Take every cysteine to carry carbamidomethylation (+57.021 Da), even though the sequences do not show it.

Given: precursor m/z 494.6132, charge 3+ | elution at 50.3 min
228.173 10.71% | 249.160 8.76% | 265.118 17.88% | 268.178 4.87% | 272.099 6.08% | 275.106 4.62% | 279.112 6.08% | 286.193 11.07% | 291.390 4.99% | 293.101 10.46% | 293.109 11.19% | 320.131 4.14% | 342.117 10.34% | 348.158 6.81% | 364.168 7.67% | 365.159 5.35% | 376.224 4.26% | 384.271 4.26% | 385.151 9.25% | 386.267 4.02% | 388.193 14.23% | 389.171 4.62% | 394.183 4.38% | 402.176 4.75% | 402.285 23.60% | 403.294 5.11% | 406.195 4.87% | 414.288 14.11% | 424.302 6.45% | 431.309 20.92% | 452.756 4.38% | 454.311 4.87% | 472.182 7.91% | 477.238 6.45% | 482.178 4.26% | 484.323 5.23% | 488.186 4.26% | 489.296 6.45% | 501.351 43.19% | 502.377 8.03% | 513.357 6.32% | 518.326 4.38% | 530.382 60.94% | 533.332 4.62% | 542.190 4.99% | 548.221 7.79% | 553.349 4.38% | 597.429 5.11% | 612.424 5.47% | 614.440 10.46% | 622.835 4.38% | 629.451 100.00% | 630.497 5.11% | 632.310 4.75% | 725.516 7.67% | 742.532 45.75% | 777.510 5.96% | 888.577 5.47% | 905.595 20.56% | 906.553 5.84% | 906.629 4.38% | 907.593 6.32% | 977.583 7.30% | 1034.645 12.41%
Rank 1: DGGFAEYIVVKRK
Confidence: 99%
Precursor error: +9.4 ppm
Backbone bonds with an ion: 7 of 12
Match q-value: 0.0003
Marked peaks: 629.451 (y5), 530.382 (y4), 742.532 (y6), 431.309 (y3), 905.595 (y7), 414.288 (y3-NH3), 1034.645 (y8), 286.193 (y2-NH3), 228.173 (VK internal), 725.516 (y6-NH3), 348.158 (FAE internal), 477.238 (AEYI internal), 513.357 (y4-NH3), 612.424 (y5-NH3), 888.577 (y7-NH3), 553.349 (y9^2+), 376.224 (YIV internal)

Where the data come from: Digestion was done with trypsin.